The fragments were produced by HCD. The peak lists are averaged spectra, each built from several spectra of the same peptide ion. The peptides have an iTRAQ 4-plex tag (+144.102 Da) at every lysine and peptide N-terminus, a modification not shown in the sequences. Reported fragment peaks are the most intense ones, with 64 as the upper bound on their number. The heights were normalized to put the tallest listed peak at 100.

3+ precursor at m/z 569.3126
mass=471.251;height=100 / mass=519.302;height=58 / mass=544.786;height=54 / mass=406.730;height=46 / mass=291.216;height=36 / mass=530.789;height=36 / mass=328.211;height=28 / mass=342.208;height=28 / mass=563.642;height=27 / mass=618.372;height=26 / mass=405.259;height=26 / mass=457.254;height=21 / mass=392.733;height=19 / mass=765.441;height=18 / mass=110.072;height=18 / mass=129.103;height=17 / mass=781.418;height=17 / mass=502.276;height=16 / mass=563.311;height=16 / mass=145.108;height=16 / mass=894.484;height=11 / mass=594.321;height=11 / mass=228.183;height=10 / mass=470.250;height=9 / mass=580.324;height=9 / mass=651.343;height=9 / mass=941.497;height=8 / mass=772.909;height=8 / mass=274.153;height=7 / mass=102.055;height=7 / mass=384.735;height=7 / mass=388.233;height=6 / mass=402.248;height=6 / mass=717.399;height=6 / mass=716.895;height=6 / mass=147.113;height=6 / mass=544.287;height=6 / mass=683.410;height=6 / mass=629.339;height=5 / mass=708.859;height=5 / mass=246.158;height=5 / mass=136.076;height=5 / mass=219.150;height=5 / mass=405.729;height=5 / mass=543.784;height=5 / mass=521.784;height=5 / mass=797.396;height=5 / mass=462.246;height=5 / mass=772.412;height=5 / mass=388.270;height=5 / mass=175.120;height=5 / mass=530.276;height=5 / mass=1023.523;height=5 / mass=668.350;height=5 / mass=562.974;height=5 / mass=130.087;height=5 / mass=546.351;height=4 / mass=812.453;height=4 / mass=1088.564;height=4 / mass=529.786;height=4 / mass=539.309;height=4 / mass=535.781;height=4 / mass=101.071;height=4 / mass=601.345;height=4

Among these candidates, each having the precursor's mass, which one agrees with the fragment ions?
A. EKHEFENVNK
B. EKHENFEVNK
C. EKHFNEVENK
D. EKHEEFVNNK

EKHEEFVNNK, option D. Number of matched b and y ions: 15 for A, 12 for B, 9 for C and 20 for D.

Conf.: 99%
Ion assignments: Imm-E = 102.055 | Imm-H = 110.072 | tag ion = 145.108 | a1 = 246.158 | b1 = 274.153 | y1 = 291.216 | b3²⁺ = 342.208 | y2-NH3 = 388.233 | y2 = 405.259 | b4²⁺ = 406.730 | b5-H2O²⁺ = 462.246 | b5²⁺ = 471.251 | y3-NH3 = 502.276 | y3 = 519.302 | b6-H2O²⁺ = 535.781 | int. KHE = 539.309 | b6²⁺ = 544.786 | b2 = 546.351 | precursor-H2O³⁺ = 563.311 | precursor-NH3³⁺ = 563.642 | b7²⁺ = 594.321 | y4-NH3 = 601.345 | y4 = 618.372 | b8²⁺ = 651.343 | int. KHEE = 668.350 | b3 = 683.410 | y9²⁺ = 716.895 | y9²⁺ 13C = 717.399 | y5 = 765.441 | b4 = 812.453 | y6 = 894.484 | b5 = 941.497 | y7 = 1023.523 | b6 = 1088.564